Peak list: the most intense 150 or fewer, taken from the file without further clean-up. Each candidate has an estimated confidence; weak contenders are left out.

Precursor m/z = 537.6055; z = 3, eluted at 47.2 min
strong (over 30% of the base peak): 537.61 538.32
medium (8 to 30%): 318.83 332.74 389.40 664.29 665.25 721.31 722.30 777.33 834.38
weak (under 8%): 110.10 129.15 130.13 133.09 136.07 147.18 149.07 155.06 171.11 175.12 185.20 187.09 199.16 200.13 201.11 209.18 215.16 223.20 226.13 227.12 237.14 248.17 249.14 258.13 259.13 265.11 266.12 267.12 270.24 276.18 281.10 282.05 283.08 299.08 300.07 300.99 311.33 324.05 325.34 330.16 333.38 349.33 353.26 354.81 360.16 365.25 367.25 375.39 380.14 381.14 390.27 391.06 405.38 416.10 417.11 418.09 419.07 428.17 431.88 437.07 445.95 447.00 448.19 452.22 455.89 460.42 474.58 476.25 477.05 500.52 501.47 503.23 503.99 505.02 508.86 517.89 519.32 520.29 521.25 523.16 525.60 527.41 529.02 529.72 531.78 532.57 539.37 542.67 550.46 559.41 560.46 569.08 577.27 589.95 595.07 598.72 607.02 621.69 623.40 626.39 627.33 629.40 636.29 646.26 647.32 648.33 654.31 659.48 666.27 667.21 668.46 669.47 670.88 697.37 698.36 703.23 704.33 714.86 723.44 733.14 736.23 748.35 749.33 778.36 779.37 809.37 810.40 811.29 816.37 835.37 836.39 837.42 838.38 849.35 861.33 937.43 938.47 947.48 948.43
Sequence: [-17.0265]-QASKEHLLGSTAEEK - 0.98
Modifications: cyclisation to pyroglutamate on the N-terminus
Matched intensity: 29%
Protein: Eukaryotic translation elongation factor 1 epsilon-1 (Eef1e1, Q9D1M4)
Taxon: Mus musculus
Measured neutral mass: 1609.795 Da
Order not shown by the fragments: Q1-L7, G9-S10, A12-E13
Peaks accounted for: 110.10 is imm. H, 147.18 is y1, 155.06 is a2, 258.13 is y2-H2O, 276.18 is y2, 332.74 is b6^2+ or y6^2+, 389.40 is b7^2+, 476.25 is y4, 508.86 is b10-H2O^2+, 531.78 is precursor-H2O^3+, 559.41 is b11-H2O^2+, 577.27 is y5, 636.29 is a6, 664.29 is y6 or b6, 668.46 is b13^2+, 721.31 is y7, 722.30 is y7 13C, 777.33 is b7, 778.36 is b7 13C, 834.38 is y8, 835.37 is y8 13C

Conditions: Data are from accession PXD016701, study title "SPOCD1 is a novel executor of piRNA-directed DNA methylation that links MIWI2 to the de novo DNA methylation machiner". Taxon: Mus musculus. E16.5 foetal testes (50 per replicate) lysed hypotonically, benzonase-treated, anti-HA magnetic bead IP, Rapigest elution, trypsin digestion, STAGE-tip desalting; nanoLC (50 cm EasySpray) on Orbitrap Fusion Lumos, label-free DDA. Experimental condition: material: foetal testis; time: embryonic day 16.5; genotype: wild type; treatment: benzonase; extract: anti-HA immunoprecipitation. Enzymatic digestion was performed using trypsin. Mass spectrometer Orbitrap Fusion Lumos, fragmentation HCD. MS2 resolution: low (0.5 m/z tolerance).